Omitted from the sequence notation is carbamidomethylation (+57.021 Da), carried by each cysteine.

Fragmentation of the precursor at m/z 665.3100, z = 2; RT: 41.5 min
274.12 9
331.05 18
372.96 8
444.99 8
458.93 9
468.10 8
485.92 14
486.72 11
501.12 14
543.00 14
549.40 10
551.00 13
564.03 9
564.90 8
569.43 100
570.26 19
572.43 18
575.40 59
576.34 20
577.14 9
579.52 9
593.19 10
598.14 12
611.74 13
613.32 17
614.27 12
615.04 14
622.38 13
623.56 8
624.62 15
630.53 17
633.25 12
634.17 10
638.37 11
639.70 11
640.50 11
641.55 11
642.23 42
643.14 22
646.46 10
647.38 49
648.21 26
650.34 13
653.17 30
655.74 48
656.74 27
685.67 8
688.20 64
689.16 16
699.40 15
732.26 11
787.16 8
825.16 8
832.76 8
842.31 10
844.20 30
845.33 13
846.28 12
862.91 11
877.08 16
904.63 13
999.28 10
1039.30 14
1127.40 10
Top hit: (pyro)-QTCLGVNENPSK (prob. 99%)
PTMs: cyclisation to pyroglutamate on the N-terminus; Backbone bonds with an ion: 6 of 11; Neutral mass: 1328.605 Da; Order not shown by the fragments: Q1-C3, N7-E8, P10-K12
Matched peaks:
m/z 331.05: y3
m/z 444.99: y4
m/z 688.20: y6
m/z 787.16: y7
m/z 844.20: y8
m/z 372.96: b3
m/z 485.92: b4
m/z 543.00: b5
m/z 642.23: b6
m/z 999.28: b9
m/z 468.10: b4-H2O
m/z 643.14: b6 iso1
m/z 689.16: y6 iso1
m/z 845.33: y8 iso1

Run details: Proteins were subjected to digestion with trypsin. Fragmentation type: CID. MS2 resolution: low (0.5 m/z tolerance).